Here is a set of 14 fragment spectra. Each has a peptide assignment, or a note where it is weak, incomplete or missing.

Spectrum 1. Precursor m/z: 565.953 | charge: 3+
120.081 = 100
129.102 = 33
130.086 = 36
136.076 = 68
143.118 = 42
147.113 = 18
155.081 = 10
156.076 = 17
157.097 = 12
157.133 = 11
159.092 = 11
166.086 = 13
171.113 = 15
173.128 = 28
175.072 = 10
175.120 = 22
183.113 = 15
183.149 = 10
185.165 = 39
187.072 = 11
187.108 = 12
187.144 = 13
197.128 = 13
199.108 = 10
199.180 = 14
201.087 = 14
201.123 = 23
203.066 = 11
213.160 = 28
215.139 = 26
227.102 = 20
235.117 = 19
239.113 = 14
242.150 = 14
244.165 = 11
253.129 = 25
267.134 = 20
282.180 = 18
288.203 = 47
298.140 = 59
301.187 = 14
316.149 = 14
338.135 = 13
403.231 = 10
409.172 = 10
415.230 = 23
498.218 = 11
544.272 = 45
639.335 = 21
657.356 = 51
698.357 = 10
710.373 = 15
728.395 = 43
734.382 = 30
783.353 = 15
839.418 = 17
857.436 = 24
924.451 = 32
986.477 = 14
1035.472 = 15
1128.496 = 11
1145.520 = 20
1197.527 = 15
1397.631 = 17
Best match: VLEPEAAEEALENGPK (confidence 0.99)
Mods: none; Calculated mass: 1694.8363 Da; Residues whose order the peaks leave open: V1-L2, E3-A6
What each peak is:
- 298.140: PEA internal
- 657.356: y_6
- 544.272: y_5
- 728.395: y_7
- 185.165: a_2
- 130.086: y_1-NH3
- 129.102: y_1-H2O
- 213.160: b_2
- 857.436: y_8
- 415.230: y_4
- 639.335: b_6
- 147.113: y_1
- 839.418: b_8
- 710.373: b_7
- 301.187: y_3
- 986.477: y_9
- 244.165: y_2
- 498.218: PEAAE internal

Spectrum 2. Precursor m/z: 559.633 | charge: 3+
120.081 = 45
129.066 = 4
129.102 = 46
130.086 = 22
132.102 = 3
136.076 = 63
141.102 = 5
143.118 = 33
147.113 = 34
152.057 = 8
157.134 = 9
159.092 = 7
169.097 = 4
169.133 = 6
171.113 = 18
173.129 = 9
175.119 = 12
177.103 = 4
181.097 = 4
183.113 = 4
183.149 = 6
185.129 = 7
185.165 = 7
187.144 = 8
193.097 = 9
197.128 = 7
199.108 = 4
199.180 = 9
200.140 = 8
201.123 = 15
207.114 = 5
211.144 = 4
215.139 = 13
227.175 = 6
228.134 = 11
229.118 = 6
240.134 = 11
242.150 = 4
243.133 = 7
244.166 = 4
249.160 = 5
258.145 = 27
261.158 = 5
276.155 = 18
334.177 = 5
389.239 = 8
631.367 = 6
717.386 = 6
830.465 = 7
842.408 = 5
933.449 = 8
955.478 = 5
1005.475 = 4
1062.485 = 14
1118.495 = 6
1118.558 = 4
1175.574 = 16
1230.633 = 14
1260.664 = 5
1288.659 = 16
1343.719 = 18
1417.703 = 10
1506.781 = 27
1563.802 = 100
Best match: IGYLNDRVDELLEK (confidence 0.99)
Mods: none; Calculated mass: 1675.8781 Da; Residues whose order the peaks leave open: N5-D9
What each peak is:
- 1563.802: y_13
- 136.076: immonium Y
- 129.102: y_1-H2O
- 147.113: y_1
- 143.118: a_2
- 258.145: y_2-H2O
- 1506.781: y_12
- 130.086: y_1-NH3
- 1343.719: y_11
- 276.155: y_2
- 171.113: b_2
- 1175.574: b_10
- 1288.659: b_11
- 1230.633: y_10
- 215.139: EL-CO internal
- 228.134: LN internal
- 199.180: LL-CO internal
- 200.140: LN-CO internal
- 389.239: y_3
- 243.133: EL internal
- 227.175: LL internal
- 631.367: y_5
- 334.177: b_3
- 1260.664: a_11

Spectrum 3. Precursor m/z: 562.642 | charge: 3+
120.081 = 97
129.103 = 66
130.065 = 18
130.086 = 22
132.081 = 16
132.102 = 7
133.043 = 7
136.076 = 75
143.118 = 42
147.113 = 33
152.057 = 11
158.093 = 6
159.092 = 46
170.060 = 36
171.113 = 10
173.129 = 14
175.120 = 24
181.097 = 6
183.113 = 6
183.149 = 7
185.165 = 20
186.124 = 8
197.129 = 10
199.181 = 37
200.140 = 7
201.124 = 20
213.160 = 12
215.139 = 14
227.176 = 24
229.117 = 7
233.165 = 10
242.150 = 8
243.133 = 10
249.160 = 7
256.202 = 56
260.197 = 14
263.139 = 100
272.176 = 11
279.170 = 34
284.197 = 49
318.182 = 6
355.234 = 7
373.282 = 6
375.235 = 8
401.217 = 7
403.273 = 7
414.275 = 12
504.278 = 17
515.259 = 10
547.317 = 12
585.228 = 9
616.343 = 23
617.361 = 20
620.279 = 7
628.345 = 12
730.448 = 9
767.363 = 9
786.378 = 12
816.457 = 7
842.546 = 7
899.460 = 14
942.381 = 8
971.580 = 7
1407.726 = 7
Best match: WDGKDLEDLQILIK (confidence 0.90)
Mods: none; Calculated mass: 1684.9036 Da; Residues whose order the peaks leave open: W1-L6, E7-I11
What each peak is:
- 129.103: y_1-H2O
- 159.092: immonium W
- 147.113: y_1
- 130.086: y_1-NH3
- 260.197: y_2
- 585.228: b_5-NH3
- 942.381: b_8-NH3
- 971.580: y_8
- 373.282: y_3

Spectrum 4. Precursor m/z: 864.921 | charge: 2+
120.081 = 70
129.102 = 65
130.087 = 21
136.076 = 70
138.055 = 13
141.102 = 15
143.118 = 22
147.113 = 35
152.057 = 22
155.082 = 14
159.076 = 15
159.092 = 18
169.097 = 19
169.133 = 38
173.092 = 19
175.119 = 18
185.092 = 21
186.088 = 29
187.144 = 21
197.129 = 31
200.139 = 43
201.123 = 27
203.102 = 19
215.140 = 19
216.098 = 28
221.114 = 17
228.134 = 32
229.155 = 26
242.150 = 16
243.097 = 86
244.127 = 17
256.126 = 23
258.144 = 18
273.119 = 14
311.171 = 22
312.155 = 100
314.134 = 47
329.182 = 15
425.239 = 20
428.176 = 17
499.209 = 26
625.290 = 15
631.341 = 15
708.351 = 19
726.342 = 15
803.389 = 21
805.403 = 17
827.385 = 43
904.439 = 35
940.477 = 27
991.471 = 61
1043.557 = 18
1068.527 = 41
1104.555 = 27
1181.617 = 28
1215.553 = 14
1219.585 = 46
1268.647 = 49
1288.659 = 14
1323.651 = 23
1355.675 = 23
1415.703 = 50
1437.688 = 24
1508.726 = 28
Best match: (+42.01)-AEAPVDLSTGDNLEQK (confidence 0.99)
Mods: acetylation on the N-terminus; Calculated mass: 1727.8214 Da; Residues whose order the peaks leave open: A1-E2, P4-V5, G10-D11, N12-Q15
What each peak is:
- 312.155: PVD internal
- 243.097: b_2
- 129.102: y_1-H2O
- 991.471: y_9
- 1415.703: y_13
- 314.134: b_3
- 1219.585: y_11
- 147.113: y_1
- 904.439: y_8
- 1104.555: y_10
- 130.087: y_1-NH3
- 803.389: y_7
- 425.239: PVDL internal
- 708.351: y_13²⁺
- 258.144: y_2-NH3
- 631.341: y_5
- 625.290: b_6

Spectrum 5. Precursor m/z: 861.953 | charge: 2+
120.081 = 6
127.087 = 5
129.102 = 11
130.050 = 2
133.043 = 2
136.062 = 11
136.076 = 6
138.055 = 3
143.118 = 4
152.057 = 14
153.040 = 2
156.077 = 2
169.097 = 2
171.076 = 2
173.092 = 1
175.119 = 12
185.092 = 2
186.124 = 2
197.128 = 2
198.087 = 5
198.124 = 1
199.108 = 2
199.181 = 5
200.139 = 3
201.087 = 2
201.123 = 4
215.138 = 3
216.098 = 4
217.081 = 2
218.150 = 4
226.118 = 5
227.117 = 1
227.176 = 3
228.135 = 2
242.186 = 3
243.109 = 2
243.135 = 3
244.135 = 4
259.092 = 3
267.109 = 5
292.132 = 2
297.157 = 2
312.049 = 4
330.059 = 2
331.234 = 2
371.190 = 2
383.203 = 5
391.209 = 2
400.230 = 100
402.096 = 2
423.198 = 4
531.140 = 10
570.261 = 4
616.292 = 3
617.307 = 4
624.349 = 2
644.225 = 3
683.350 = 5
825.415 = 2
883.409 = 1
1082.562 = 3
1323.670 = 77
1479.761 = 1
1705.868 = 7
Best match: SRFPEHELIVDPQR (confidence 0.90)
Mods: none; Calculated mass: 1721.8849 Da; Residues whose order the peaks leave open: S1-R2, P4-E5, H6-E7, L8-D11, P12-Q13
What each peak is:
- 400.230: y_3
- 1323.670: b_11
- 175.119: y_1
- 120.081: immonium F
- 383.203: y_3-NH3
- 226.118: PQ internal
- 199.181: LI-CO internal
- 267.109: EH internal
- 617.307: b_5
- 243.135: EL internal
- 227.176: LI internal
- 215.138: EL-CO internal
- 391.209: b_3
- 883.409: b_7
- 198.124: PQ-CO internal
- 1479.761: y_12
- 227.117: b_2-NH3

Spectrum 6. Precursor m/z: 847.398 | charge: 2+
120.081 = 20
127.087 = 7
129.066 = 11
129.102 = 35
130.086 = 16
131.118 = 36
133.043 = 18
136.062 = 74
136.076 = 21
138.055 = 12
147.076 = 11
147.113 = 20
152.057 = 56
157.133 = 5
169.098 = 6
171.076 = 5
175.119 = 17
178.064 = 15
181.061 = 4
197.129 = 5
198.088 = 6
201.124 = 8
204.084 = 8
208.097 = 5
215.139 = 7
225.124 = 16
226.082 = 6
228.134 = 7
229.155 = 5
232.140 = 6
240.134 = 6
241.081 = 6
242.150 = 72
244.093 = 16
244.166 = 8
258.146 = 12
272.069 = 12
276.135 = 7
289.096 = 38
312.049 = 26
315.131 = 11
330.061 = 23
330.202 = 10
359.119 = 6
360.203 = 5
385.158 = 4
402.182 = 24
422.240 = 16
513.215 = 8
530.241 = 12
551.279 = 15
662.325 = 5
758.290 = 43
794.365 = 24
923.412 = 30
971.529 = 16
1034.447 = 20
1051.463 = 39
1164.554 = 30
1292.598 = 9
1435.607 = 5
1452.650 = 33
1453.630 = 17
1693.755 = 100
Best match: LQC(+57.02)QLQENEEFQK (confidence 0.99)
Mods: carbamidomethylation on C3; Calculated mass: 1692.7777 Da; Residues whose order the peaks leave open: L1-Q2, N8-E9, F11-Q12
What each peak is:
- 242.150: b_2
- 1051.463: y_8
- 129.102: y_1-H2O
- 1452.650: y_11
- 1164.554: y_9
- 923.412: y_7
- 402.182: b_3
- 794.365: y_6
- 147.113: y_1
- 120.081: immonium F
- 1034.447: y_8-NH3
- 133.043: immonium C(cam)
- 130.086: y_1-NH3
- 225.124: b_2-NH3
- 422.240: y_3
- 551.279: y_4
- 530.241: b_4
- 258.146: y_2-NH3
- 1292.598: y_10
- 513.215: b_4-NH3
- 1435.607: y_11-NH3
- 662.325: y_5-H2O
- 385.158: b_3-NH3

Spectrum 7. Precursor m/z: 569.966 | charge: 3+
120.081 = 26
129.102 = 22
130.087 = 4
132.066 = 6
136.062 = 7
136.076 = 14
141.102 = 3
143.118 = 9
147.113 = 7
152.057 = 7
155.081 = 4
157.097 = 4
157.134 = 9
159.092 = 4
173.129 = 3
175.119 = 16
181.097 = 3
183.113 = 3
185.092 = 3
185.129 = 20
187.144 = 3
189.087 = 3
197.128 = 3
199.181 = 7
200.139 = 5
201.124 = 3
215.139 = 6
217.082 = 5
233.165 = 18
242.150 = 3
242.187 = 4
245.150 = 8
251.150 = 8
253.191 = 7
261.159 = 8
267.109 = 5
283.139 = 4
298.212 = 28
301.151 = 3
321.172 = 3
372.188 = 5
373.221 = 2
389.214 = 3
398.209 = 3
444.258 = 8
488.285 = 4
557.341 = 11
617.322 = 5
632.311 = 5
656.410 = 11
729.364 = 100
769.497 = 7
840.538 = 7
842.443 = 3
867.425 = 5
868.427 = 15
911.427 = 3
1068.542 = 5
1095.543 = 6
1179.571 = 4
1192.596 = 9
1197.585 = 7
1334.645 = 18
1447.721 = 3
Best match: LFLHESIHNEVVDR (confidence 0.99)
Mods: none; Calculated mass: 1706.8740 Da; Residues whose order the peaks leave open: L1-F2, S6-I7, H8-N9, V12-D13
What each peak is:
- 120.081: immonium F
- 1334.645: y_11
- 233.165: a_2
- 175.119: y_1
- 868.427: y_7
- 261.159: b_2
- 1197.585: y_10
- 1068.542: y_9
- 617.322: y_5
- 372.188: y_3-NH3
- 488.285: y_4
- 1179.571: y_10-H2O
- 1447.721: y_12
- 389.214: y_3

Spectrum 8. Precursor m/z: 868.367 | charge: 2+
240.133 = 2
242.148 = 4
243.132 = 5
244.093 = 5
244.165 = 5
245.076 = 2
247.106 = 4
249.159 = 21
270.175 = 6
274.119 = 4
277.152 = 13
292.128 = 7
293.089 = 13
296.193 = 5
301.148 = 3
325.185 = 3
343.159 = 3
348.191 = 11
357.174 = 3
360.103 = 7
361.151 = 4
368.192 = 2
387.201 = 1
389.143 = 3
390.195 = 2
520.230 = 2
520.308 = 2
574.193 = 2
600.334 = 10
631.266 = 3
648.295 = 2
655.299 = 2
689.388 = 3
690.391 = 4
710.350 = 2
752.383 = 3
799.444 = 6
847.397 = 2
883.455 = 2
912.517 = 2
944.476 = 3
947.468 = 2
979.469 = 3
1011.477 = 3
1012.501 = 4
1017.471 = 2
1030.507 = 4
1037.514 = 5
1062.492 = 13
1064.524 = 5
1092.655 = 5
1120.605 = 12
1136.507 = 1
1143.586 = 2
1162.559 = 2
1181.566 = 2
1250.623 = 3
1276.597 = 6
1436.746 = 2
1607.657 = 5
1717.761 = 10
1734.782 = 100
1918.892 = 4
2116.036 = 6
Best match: DDEVDDGNGSDILM(+15.99)PK (confidence 0.60); or none of these (confidence 0.40)
What each peak is:
- 600.334: y_5-NH3
- 360.103: b_3
- 244.165: y_2
- 1030.507: y_10-NH3
- 1162.559: y_11
- 574.193: b_5

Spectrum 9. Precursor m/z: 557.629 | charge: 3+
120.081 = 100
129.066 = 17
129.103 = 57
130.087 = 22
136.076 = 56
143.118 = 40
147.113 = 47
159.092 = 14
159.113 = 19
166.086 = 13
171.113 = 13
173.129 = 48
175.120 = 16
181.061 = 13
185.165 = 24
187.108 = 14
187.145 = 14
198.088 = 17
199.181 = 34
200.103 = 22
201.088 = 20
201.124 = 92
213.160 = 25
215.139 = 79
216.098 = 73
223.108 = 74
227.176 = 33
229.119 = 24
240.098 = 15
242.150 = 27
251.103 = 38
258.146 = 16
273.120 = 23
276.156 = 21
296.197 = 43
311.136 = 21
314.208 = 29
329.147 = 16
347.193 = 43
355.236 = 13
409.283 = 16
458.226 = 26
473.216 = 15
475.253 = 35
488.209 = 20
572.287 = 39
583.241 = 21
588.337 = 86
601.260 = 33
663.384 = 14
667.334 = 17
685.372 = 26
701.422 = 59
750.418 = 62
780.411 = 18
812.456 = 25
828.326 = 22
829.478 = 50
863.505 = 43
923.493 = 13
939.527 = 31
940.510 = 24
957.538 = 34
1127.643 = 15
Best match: (+42.01)-ASQSQGIQQLLQAEK (confidence 0.99)
Mods: acetylation on the N-terminus; Calculated mass: 1669.8635 Da; Residues whose order the peaks leave open: A1-S2, S4-Q5
What each peak is:
- 588.337: y_5
- 701.422: y_6
- 129.103: y_1-H2O
- 829.478: y_7
- 147.113: y_1
- 347.193: y_3
- 475.253: y_4
- 957.538: y_8
- 601.260: b_6
- 939.527: y_8-H2O
- 458.226: y_4-NH3
- 812.456: y_7-NH3
- 940.510: y_8-NH3
- 273.120: SQG internal
- 130.087: y_1-NH3
- 276.156: y_2
- 311.136: b_3-H2O
- 201.088: b_2
- 258.146: y_2-H2O
- 329.147: b_3
- 1127.643: y_10
- 355.236: QLL internal

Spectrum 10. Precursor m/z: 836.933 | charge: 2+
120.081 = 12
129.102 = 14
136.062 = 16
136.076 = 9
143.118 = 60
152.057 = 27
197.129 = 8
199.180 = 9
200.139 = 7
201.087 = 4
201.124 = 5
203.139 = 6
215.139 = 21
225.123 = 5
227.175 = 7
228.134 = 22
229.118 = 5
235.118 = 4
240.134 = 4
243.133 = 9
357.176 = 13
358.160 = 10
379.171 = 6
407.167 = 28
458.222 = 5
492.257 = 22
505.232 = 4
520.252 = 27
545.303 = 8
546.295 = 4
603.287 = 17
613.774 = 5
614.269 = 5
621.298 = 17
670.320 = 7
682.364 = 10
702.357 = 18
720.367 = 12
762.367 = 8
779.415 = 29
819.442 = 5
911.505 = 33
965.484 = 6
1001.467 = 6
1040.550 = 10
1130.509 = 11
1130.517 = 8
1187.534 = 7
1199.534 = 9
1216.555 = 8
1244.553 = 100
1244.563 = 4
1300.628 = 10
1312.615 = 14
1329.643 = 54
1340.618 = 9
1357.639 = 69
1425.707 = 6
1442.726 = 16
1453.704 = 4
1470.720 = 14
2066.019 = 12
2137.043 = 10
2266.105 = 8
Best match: IDFEKEPLGVNAQGR (confidence 0.90)
Mods: none; Calculated mass: 1671.8580 Da; Residues whose order the peaks leave open: I1-D2, F3-E4, P7-R15
What each peak is:
- 911.505: y_9
- 120.081: immonium F
- 1040.550: y_10
- 762.367: b_6
- 229.118: b_2
- 201.124: a_2
- 505.232: b_4

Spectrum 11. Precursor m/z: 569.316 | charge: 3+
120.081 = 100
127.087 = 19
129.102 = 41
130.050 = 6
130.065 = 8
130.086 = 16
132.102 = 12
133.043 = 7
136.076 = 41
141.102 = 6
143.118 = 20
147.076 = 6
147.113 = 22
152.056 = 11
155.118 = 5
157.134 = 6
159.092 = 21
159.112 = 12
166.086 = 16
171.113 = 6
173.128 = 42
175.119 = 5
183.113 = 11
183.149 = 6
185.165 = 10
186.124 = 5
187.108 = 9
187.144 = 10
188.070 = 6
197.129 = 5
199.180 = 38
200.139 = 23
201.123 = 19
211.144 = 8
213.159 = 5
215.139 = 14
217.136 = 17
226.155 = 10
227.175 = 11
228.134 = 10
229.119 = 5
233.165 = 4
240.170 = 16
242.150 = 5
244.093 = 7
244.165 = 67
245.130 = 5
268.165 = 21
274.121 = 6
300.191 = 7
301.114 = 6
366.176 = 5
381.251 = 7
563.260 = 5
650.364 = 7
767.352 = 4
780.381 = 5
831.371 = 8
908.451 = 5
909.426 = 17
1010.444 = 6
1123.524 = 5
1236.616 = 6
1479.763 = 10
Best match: LLLDHQC(+57.02)LQDLLPK (confidence 0.90)
Mods: carbamidomethylation on C7; Calculated mass: 1704.9233 Da; Residues whose order the peaks leave open: L3-L12
What each peak is:
- 244.165: y_2
- 129.102: y_1-H2O
- 199.180: a_2
- 147.113: y_1
- 130.086: y_1-NH3
- 227.175: b_2
- 1479.763: y_12
- 226.155: y_2-H2O
- 133.043: immonium C(cam)

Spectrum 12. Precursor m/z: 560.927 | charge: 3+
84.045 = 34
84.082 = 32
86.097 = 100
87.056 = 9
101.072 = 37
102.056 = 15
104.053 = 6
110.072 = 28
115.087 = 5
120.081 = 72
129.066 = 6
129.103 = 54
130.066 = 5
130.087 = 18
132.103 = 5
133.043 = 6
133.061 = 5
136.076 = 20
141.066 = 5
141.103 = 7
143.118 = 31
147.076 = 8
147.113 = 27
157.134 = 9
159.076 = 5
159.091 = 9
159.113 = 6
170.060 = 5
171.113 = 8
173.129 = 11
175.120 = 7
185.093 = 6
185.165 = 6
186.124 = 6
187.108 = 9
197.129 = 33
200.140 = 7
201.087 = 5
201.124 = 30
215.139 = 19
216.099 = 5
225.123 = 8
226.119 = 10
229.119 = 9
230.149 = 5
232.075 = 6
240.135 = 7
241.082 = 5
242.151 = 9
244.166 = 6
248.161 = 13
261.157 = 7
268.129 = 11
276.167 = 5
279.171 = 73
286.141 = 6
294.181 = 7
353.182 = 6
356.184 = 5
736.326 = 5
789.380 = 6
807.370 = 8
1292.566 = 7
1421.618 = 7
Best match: ELQEMDKDDESLTK (confidence 0.60); or none of these (confidence 0.40)
What each peak is:
- 86.097: immonium L/I
- 129.103: y_1-H2O
- 101.072: immonium Q
- 84.045: immonium E-H2O
- 84.082: immonium K-NH3
- 147.113: y_1
- 215.139: a_2
- 130.087: y_1-NH3
- 102.056: a_1
- 248.161: y_2
- 225.123: b_2-H2O
- 807.370: y_7
- 1421.618: y_12-NH3
- 1292.566: y_11-H2O
- 104.053: immonium M
- 353.182: b_3-H2O
- 230.149: y_2-H2O

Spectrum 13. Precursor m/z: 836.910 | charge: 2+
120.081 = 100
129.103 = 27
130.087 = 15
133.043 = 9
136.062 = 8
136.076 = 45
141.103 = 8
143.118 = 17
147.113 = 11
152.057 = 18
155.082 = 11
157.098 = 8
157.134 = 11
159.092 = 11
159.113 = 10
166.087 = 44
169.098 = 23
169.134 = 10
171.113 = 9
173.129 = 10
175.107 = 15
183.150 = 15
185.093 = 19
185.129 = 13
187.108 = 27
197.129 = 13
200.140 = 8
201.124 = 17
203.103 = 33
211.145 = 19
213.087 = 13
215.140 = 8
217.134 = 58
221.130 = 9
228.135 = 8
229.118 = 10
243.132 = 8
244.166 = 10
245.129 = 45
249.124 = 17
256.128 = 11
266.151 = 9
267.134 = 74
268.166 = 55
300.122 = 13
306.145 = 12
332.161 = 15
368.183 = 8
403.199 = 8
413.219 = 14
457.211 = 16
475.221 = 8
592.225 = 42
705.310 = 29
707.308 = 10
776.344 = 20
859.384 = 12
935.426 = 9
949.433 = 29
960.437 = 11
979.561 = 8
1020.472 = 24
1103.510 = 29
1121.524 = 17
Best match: VSVPFPDSYEIATTF (confidence 0.90)
Mods: none; Calculated mass: 1671.8032 Da; Residues whose order the peaks leave open: V1-S2, V3-E10, I11-A12
What each peak is:
- 120.081: immonium F
- 267.134: y_2
- 268.166: b_3-H2O
- 136.076: immonium Y
- 166.087: y_1
- 592.225: PDSYE internal
- 705.310: PDSYEI internal
- 1103.510: b_10-H2O
- 187.108: b_2
- 169.098: b_2-H2O
- 249.124: y_2-H2O
- 1121.524: b_10
- 457.211: PFPD internal
- 300.122: PDS internal
- 707.308: PFPDSY internal
- 159.113: a_2
- 368.183: y_3

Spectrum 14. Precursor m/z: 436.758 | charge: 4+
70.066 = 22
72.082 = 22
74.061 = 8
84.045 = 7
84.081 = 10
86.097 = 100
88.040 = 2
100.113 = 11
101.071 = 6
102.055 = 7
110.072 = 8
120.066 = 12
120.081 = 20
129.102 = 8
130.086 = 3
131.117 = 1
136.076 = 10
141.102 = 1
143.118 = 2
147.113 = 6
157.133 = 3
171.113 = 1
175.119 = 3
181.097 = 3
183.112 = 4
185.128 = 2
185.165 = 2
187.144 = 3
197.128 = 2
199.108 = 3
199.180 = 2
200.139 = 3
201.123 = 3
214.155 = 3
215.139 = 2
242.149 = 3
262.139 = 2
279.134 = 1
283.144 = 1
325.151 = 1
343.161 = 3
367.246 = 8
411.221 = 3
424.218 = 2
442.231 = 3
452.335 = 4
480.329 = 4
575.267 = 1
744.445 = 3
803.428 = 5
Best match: RPLILQLVHVSPEDK (confidence 0.90)
Mods: none; Calculated mass: 1743.0043 Da; Residues whose order the peaks leave open: R1-L3, L5-V10, S11-E13
What each peak is:
- 86.097: immonium L/I
- 72.082: immonium V
- 70.066: immonium P
- 84.081: immonium K-NH3
- 129.102: y_1-H2O
- 367.246: b_3
- 110.072: immonium H
- 74.061: y_1²⁺
- 84.045: immonium E-H2O
- 102.055: immonium E
- 101.071: immonium Q
- 147.113: y_1
- 480.329: b_4
- 452.335: a_4
- 214.155: LQ-CO internal
- 130.086: y_1-NH3
- 242.149: LQ internal
- 175.119: b_3-H2O²⁺
- 262.139: y_2
- 88.040: immonium D
- 279.134: y_5-H2O²⁺
- 575.267: y_5

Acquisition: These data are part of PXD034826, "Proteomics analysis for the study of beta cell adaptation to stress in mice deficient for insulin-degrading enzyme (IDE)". The sample was prepared from Mus musculus. The study asks how deficiency of insulin-degrading enzyme (IDE) affects protein homeostasis and the unfolded protein response in pancreatic beta cells. Islets from three IDE knockout and three wild-type non-obese diabetic (NOD) mice were compared by label-free proteomics, each sample injected three times. Protease: trypsin. Instrument for these spectra: timsTOF. Fragment peaks have been charge-reduced to 1+ wherever their charge could be determined.